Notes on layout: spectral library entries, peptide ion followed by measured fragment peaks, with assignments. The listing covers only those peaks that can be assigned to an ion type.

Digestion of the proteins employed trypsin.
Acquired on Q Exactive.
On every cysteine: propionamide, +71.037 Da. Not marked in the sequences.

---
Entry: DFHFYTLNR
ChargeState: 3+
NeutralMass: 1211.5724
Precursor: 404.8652
m_z: [110.072, 112.087, 120.081, 136.076, 158.093, 175.119, 187.144, 197.128, 215.139, 235.108, 257.140, 272.136, 285.135, 289.162, 382.151, 385.220, 400.162, 402.247, 432.201, 466.738, 485.284, 503.294, 519.233, 547.230, 648.350, 666.364, 682.298, 710.287, 793.329, 795.419, 813.431]
h: [83, 8, 83, 93, 12, 60, 14, 5, 5, 31, 22, 47, 41, 100, 21, 9, 85, 100, 9, 5, 9, 53, 10, 29, 8, 10, 6, 8, 5, 8, 11]
ion: ["imm(H)", "imm(R-NH3)", "imm(F)", "imm(Y)", "y1-NH3", "y1", "int TL-CO", "int TL-H2O", "int TL", "a2", "int FH-CO", "y2-NH3", "int FH", "y2", "b3-H2O", "y3-NH3", "b3", "y3", "int FHF", "y7-H2O(2+)", "y4-H2O", "y4", "a4", "b4", "y5-H2O", "y5", "a5", "b5", "b6-H2O", "y6-H2O", "y6"]
Est. probability: 0.99